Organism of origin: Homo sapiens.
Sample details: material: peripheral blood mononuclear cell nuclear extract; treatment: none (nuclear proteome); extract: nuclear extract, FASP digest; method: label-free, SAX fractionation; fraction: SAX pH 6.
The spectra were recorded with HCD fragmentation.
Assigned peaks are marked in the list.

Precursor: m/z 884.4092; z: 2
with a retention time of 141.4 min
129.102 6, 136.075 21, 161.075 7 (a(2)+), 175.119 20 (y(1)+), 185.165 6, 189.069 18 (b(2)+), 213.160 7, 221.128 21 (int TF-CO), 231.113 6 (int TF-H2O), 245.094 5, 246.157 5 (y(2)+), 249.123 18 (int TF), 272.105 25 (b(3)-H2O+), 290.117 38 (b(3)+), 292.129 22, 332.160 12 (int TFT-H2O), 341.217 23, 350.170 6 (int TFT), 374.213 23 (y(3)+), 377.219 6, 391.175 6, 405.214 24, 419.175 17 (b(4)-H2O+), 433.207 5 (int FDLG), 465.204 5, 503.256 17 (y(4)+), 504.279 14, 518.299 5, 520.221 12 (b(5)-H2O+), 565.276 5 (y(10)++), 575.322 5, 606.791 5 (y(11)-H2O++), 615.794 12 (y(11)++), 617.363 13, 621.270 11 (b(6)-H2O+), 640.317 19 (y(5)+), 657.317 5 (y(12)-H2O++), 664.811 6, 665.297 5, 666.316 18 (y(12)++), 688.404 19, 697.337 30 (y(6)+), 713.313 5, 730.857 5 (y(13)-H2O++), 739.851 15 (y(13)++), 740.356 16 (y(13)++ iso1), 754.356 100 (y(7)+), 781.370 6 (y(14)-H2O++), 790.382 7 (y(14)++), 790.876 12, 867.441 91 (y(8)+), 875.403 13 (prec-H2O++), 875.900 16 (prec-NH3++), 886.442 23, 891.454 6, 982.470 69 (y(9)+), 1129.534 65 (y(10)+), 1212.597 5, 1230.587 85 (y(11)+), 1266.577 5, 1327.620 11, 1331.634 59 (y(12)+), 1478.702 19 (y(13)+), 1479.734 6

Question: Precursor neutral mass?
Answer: Mass (neutral) 1766.804 Da, computed as (m/z − 1.00728) × 2.

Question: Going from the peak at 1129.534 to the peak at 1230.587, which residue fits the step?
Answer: The match is threonine (T): gap 101.053, residue mass 101.048.

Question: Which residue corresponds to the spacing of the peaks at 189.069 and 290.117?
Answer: gap=101.048; residue=threonine (T); residue mass=101.048

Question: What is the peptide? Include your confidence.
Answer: GMTFTTFDLGGHEQAR (prob. 99%)

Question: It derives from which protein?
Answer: Small COPII coat GTPase SAR1A (SAR1A, Q9NR31), residues 68 to 83.

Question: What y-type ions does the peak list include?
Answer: y1, y2, y3, y4, y5, y6, y7, y8, y9, y10, y11, y12, y13 and y14.